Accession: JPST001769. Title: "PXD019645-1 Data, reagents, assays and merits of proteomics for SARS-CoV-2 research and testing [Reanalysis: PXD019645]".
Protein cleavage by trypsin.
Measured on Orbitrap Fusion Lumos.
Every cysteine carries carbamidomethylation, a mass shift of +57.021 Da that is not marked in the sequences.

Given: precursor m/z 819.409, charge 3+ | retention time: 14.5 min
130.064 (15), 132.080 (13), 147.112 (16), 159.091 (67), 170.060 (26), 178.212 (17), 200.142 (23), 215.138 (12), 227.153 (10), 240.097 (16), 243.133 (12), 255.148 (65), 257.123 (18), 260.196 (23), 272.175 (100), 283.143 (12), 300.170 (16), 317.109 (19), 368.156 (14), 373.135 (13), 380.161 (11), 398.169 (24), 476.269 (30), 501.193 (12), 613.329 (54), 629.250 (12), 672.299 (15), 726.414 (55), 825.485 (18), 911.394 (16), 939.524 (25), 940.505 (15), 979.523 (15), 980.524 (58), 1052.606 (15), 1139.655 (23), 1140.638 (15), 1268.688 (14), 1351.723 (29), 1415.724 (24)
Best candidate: WLDEQQQIM[Oxidation]ESLNVLHSELK, confident
Chemical formula: C107H170N28O36S
Theoretical neutral mass: 2455.2053 Da
Observed mass: 2455.205 Da
Order not fixed by the main ion series: W1-L2, D3-Q5, Q6-I8, S17-E18
Marked peaks: 147.112 -> y(1) +K; 260.196 -> y(2) +L; 476.269 -> y(4) +SE; 613.329 -> y(5) +H; 726.414 -> y(6) +L; 825.485 -> y(7) +V; 939.524 -> y(8) +N; 1052.606 -> y(9) +L; 1139.655 -> y(10) +S; 1268.688 -> y(11) +E; 1415.724 -> y(12) +M[Oxidation]; 300.170 -> b(2) +WL; 672.299 -> b(5) +DEQ; 1351.723 -> y(12)-CH4SO; 911.394 -> b(7)-NH3; 272.175 -> a(2); 215.138 -> int. EL-CO; 243.133 -> int. EL; 257.123 -> int. QQ; 373.135 -> int. DEQ; 501.193 -> int. DEQQ; 159.091 -> imm W